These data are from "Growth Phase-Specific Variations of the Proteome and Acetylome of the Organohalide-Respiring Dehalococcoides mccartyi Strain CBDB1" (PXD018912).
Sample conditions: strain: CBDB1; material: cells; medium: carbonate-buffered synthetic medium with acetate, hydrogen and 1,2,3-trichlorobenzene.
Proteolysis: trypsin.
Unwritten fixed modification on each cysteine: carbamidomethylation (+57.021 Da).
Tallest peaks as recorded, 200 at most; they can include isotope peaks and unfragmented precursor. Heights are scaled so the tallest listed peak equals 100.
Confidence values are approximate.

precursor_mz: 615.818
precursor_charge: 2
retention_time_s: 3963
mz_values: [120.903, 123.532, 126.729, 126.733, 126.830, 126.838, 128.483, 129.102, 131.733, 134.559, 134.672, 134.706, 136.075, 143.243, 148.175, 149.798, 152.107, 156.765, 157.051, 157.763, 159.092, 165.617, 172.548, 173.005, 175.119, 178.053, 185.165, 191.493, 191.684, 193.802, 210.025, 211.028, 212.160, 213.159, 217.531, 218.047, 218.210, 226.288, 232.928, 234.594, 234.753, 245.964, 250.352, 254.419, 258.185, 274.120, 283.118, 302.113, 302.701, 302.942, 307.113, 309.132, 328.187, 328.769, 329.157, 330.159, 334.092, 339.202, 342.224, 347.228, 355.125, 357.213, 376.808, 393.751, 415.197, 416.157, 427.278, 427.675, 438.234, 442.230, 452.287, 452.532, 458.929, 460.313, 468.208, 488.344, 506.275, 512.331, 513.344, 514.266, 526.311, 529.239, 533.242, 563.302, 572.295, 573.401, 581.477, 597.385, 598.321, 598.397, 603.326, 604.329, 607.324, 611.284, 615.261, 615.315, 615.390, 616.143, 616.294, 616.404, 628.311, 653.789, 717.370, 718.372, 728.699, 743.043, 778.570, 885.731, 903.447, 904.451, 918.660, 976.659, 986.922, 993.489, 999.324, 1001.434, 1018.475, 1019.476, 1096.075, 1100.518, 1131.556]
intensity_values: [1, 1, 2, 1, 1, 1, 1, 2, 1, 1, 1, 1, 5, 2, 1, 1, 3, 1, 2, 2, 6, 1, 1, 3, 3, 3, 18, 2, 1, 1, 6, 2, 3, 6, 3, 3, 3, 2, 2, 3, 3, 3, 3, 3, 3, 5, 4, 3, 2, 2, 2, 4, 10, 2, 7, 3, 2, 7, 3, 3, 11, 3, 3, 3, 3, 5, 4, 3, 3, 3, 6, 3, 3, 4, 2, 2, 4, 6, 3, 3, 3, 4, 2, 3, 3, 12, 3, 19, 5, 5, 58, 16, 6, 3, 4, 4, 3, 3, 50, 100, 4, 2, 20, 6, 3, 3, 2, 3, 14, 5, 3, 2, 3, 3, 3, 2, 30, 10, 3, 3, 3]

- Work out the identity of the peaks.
  136.075 -> imm(Y) | 159.092 -> imm(W) | 175.119 -> y1 | 185.165 -> a2 | 213.159 -> b2 | 328.187 -> b3 | 415.197 -> int LDW | 416.157 -> int DWN | 506.275 -> y4 | 514.266 -> b4 | 529.239 -> int LDWN | 603.326 -> y5 | 604.329 -> y5 iso1 | 611.284 -> b5-17 | 628.311 -> b5 | 717.370 -> y6 | 718.372 -> y6 iso1 | 903.447 -> y7 | 904.451 -> y7 iso1 | 1018.475 -> y8 | 1019.476 -> y8 iso1 | 1131.556 -> y9

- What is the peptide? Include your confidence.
  1) VLDWNPPYAR | very strong, 99%

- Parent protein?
  Acetate--CoA ligase (acs, A0A916NZ73), residues 56 to 65.

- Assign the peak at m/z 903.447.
  It is y7 at m/z 903.447: the last 7 residues (WNPPYAR), charge 1+.